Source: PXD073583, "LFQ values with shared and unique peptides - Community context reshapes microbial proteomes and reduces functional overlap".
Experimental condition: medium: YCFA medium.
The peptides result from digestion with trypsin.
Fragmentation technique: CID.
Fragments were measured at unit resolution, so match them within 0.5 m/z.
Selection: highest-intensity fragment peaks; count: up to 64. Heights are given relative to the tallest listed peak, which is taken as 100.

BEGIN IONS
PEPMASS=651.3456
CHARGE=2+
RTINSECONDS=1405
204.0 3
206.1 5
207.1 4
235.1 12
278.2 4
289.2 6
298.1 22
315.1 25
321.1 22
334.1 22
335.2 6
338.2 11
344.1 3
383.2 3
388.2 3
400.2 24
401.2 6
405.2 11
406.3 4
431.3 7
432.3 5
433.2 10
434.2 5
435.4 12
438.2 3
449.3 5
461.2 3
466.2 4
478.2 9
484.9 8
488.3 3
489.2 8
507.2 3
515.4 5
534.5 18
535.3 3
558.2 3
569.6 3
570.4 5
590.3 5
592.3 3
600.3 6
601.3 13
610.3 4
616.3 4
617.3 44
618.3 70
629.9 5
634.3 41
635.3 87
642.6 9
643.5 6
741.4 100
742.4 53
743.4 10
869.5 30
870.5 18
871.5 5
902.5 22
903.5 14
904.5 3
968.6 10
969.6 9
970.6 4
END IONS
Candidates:
1. YAVVKPEDQPR: 99%
Matched intensity: 43% | Bond coverage: 6 of 10 | Source protein: Dipeptidase (SAMN02745229_02002, A0A1M5Z768) | Residues: 36-46 | Taxon: Butyrivibrio fibrisolvens | Measured neutral mass: 1300.677 Da | Stretches of unproven order: Y1-A2, P6-E7, Q9-R11
Peak annotations:
235.1 b2
334.1 b3
383.2 y3-17
400.2 y3
401.2 y3 isotope
405.2 a4
433.2 b4
435.4 y7^2+
484.9 y8^2+
515.4 y4
534.5 y9^2+
642.6 p-18^2+
741.4 y6
742.4 y6 isotope
869.5 y7
870.5 y7 isotope
902.5 b8
903.5 b8 isotope
968.6 y8